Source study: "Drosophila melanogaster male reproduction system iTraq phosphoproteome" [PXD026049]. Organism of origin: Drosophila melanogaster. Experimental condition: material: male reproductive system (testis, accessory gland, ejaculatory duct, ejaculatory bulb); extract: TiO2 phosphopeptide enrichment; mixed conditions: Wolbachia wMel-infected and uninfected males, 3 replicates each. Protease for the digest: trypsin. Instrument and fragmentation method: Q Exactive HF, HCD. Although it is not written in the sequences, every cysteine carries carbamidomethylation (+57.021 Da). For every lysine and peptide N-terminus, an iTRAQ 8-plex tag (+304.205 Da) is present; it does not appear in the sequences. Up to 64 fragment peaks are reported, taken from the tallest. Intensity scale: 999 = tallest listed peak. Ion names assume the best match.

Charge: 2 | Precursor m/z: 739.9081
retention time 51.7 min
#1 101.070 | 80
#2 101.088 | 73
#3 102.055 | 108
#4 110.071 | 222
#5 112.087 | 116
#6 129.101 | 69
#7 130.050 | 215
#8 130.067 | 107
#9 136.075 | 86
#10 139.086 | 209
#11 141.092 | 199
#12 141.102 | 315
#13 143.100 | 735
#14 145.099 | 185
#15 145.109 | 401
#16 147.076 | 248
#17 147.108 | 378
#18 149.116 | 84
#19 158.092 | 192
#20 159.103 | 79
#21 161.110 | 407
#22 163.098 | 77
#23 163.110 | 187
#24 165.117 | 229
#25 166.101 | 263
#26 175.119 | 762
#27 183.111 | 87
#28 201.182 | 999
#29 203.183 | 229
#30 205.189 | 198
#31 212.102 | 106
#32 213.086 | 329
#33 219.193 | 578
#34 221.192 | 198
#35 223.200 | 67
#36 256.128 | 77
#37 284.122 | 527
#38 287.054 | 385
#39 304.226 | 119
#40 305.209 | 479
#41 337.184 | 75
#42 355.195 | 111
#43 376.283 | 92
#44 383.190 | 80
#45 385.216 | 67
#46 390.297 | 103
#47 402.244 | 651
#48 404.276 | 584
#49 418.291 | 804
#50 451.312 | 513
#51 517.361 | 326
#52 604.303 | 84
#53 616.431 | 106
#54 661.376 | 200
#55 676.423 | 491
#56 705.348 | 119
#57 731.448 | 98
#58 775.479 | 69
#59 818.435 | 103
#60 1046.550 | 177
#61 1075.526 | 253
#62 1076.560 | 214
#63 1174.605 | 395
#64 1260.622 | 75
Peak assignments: y1 +R 175.12 | y3 +LN 402.24 | y5 +SD 604.30 | y6 +T 705.35 | y7 +L 818.44 | y9 +QE 1075.53 | b1 +V 404.28 | b3 +QE 661.38 | y1-NH3 158.09 | y3-NH3 385.22 | a1 376.28 | imm. Q 101.07 | imm. E 102.06 | imm. R-NH3 112.09 | whole tag 305.21
Possible sequences:
1. VQELTSDLNR, probability 0.99
Modifications: only the fixed ones
Formula: C55[13C]7H107N18[15N]O22
Monoisotopic mass: 1477.8043 Da
Precursor mass error: -1.8 ppm
Intensity explained: 24%
Bonds covered: 6 of 9
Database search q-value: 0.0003
From protein: Endoplasmic reticulum transmembrane protein (Dmel\CG13887, Q9W0M4)
Species: Drosophila melanogaster
Neutral mass: 1477.802 Da
Residues whose order the peaks leave open: Q2-E3, S6-D7, L8-N9